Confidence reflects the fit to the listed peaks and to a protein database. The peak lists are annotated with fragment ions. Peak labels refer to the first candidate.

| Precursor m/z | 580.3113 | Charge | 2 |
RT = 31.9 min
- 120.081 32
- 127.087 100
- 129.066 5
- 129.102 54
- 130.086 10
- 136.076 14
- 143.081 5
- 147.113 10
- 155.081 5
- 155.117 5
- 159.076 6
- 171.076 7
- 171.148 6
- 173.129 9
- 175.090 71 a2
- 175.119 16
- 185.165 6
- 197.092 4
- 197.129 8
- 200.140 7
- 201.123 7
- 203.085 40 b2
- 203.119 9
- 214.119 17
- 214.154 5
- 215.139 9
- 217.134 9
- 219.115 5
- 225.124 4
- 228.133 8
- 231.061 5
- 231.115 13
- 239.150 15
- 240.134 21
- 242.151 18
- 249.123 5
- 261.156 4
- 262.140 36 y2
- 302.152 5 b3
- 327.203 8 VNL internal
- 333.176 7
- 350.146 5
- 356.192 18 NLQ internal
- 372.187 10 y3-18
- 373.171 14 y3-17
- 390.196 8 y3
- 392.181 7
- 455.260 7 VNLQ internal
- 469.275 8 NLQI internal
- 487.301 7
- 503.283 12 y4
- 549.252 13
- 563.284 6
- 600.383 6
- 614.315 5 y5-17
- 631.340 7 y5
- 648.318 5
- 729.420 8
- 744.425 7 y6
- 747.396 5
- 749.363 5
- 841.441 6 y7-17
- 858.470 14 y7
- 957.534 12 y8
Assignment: AMVNLQIQKD
Reliability: firm
Theoretical neutral mass: 1158.6067 Da
Precursor error: +1.2 ppm
Protein: CDGSH iron-sulfur domain-containing protein 1 (Cisd1, Q91WS0)
Residues: 43-52
Neutral mass: 1158.608 Da
Specificity: one end was not made by the enzyme

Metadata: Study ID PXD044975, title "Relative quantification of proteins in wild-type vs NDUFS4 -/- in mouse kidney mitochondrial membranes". Biological source: Mus musculus. Recorded for this sample: material: kidney mitochondrial membranes; genotype: wild type; health: healthy; time: age 4-5 weeks. Protease: trypsin. Instrument: Q Exactive HF; fragmentation: HCD.